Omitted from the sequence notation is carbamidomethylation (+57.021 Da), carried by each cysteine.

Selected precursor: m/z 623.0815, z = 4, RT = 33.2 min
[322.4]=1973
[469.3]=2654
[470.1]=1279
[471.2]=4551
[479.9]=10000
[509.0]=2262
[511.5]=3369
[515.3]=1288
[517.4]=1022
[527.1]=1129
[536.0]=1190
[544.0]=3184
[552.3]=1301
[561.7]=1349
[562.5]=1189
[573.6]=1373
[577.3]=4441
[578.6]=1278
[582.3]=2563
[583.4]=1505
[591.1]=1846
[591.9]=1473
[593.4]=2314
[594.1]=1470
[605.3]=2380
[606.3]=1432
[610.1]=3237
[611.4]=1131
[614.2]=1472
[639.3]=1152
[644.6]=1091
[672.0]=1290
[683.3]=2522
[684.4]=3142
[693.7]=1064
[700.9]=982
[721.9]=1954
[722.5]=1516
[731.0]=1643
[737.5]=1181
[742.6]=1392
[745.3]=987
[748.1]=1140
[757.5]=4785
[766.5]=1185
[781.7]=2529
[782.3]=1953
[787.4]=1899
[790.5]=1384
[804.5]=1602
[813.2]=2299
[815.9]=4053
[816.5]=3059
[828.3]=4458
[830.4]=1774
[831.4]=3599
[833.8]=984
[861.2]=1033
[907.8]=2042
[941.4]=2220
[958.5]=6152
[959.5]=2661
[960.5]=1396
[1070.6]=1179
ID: VETGVMKPGDVVTFAPANVTTEVK
Probability correct: 90%
Mods: none; Calculated monoisotopic mass: 2488.2883 Da; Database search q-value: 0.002; Residues the ladder does not order: V1-K7, P8-V12, T13-F14, P16-A17, N18-V19, T20-K24
Annotated peaks:
y9++: 479.9
y5: 577.3
y12++: 639.3
b14++: 731.0
b7: 745.3
b15-H2O++: 757.5
b15++: 766.5
y7: 790.5
y9: 958.5
y9 isotope: 959.5

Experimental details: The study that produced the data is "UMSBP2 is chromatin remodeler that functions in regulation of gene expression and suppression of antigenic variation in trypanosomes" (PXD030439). Sample origin: Trypanosoma brucei. Experimental condition: material: cell lysate; treatment: affinity pull-down with TbUMSBP2 bait; extract: high-salt eluate, SDS-PAGE gel band, tryptic digest. Proteolysis: trypsin. The mass spectrometer used was LTQ Orbitrap, with CID as the fragmentation method. MS2 resolution: low (0.5 m/z tolerance).